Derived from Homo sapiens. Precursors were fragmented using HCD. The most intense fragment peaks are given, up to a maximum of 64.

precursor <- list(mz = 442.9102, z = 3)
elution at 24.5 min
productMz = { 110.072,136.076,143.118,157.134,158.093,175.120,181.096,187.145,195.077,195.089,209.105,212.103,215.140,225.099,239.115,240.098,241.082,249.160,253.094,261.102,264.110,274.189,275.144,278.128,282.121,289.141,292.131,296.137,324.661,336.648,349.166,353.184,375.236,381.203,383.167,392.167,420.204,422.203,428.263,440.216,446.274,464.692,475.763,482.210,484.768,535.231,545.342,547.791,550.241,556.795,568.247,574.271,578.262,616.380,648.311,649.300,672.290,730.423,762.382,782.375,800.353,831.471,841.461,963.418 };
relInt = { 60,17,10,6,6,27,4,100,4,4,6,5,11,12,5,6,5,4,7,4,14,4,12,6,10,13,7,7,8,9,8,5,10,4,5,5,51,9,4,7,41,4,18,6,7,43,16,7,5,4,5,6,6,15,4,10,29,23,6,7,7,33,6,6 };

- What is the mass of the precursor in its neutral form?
  A neutral mass of 1325.709 Da follows from (m/z − 1.00728) × 3.

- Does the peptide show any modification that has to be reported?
  None.

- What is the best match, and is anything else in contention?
  TLSGHTNAVATVR, 0.99

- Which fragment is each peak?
  110.072 → imm(H)
158.093 → y1-NH3+
175.120 → y1+
187.145 → a2+
195.089 → internal GH
215.140 → b2+
239.115 → internal HT
264.110 → internal SGH-H2O
274.189 → y2+
278.128 → internal GHT-H2O
282.121 → internal SGH
296.137 → internal GHT
375.236 → y3+
383.167 → internal SGHT
428.263 → y4-H2O+
446.274 → y4+
475.763 → y9-H2O++
484.768 → y9++
545.342 → y5+
547.791 → y11-H2O++
556.795 → y11++
616.380 → y6+
730.423 → y7+
782.375 → b8+
831.471 → y8+

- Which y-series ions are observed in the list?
  y1, y2, y3, y4, y5, y6, y7, y8, y9 and y11.

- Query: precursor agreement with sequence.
  The error is +2.7 ppm relative to the theoretical m/z of 442.9090.